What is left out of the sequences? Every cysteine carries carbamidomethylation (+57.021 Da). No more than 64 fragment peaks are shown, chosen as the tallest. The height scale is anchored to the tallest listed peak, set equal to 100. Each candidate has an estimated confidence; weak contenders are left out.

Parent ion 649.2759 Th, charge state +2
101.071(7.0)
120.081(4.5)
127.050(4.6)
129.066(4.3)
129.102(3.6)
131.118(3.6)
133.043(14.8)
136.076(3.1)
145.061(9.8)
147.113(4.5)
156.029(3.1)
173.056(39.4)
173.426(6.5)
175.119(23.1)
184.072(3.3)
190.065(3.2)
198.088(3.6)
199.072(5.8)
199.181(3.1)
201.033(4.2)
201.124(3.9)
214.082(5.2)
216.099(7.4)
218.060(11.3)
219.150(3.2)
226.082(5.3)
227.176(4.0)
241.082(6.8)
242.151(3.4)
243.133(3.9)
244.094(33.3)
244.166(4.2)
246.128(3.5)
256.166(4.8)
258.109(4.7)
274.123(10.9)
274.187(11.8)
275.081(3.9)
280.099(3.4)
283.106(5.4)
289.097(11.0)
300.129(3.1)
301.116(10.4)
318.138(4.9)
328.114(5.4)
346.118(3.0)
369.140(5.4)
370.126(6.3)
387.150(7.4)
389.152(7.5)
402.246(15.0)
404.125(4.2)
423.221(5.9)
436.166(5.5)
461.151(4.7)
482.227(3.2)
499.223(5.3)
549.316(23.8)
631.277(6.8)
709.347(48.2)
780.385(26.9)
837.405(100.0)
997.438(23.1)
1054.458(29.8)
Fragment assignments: y1 +R = 175.12; y2 +V = 274.19; y3 +Q = 402.25; y4 +F = 549.32; y5 +C = 709.35; y6 +A = 780.39; y7 +G = 837.41; y8 +C = 997.44; y8++ = 499.22; y9 +G = 1054.46; b2 +DG = 173.06; b3 +A = 244.09; b4 +G = 301.12; b5 +C = 461.15; b3-H2O = 226.08; b4-H2O = 283.11; a2 = 145.06; a3 = 216.10; internal-GA = 129.07; internal-GC-CO = 190.07; internal-GC = 218.06; internal-GCG = 275.08; internal-AGC = 289.10; internal-GAGC = 346.12; internal-CFQ = 436.17; imm. Q = 101.07; imm. F = 120.08; imm. C(cam) = 133.04
Sequences that fit: {"DGAGCGACFQVR": 0.99}
Mods: only the fixed ones
Share of listed intensity explained: 74%
Backbone bonds with an ion: 10 of 11
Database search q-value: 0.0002

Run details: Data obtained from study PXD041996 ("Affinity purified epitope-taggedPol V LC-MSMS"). The sample was prepared from Arabidopsis thaliana. Conditions of this sample: strain: T87 cell line; material: cultured cells; genotype: stably expressing 3xFLAG-10xHis-NRPE1 and GFP; extract: anti-FLAG affinity purified Pol V complex; medium: JPL3 medium. Proteins were digested with trypsin. These are HCD spectra acquired on Q Exactive.